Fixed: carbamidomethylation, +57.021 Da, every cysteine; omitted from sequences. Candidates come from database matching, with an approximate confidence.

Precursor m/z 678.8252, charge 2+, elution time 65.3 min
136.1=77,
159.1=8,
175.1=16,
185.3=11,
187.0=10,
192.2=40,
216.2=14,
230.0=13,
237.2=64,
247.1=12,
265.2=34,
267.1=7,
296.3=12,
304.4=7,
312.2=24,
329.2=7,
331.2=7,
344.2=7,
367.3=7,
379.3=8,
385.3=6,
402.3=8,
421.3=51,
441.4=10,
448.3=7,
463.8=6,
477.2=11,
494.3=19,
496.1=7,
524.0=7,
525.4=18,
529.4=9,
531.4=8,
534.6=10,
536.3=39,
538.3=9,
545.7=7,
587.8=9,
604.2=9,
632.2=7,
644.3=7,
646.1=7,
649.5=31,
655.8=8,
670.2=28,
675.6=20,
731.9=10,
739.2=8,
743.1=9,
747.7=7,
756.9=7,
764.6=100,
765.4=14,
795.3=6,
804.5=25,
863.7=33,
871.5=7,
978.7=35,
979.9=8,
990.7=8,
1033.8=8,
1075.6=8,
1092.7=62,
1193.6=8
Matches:
#1 YTNDVDLDFVR 99%
Chemical formula: C60H89N15O21
Monoisotopic mass: 1355.6357 Da
Precursor mass error: +0.1 ppm
Share of listed intensity explained: 53%
Bond coverage: 9 of 10
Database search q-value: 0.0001
Precursor neutral mass: 1355.636 Da
Ions assigned: y1 +R 175.1, y3 +FV 421.3, y4 +D 536.3, y5 +L 649.5, y6 +D 764.6, y7 +V 863.7, y8 +D 978.7, y9 +N 1092.7, y10 +T 1193.6, b2 +YT 265.2, b3 +N 379.3, b4 +D 494.3, y9-NH3 1075.6, b2-H2O 247.1, b4-NH3 477.2, b7-NH3 804.5, a2 237.2, precursor-H2O^2 670.2

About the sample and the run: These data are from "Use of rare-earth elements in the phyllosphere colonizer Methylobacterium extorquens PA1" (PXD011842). organism=Methylorubrum extorquens PA1. Cells lysed in 8 M urea by sonication, reduced with TCEP, alkylated with iodoacetamide, trypsin-digested, C18-desalted; nanoLC on a 50 cm EASY-Spray C18 column, Orbitrap Fusion DDA top-speed with HCD and ion-trap MS2. Conditions of this sample: strain: PA1; material: bacterial cells. The proteins were cleaved with trypsin. MS/MS on Orbitrap Fusion, fragmentation by HCD. Fragment m/z values are accurate only to about 0.5.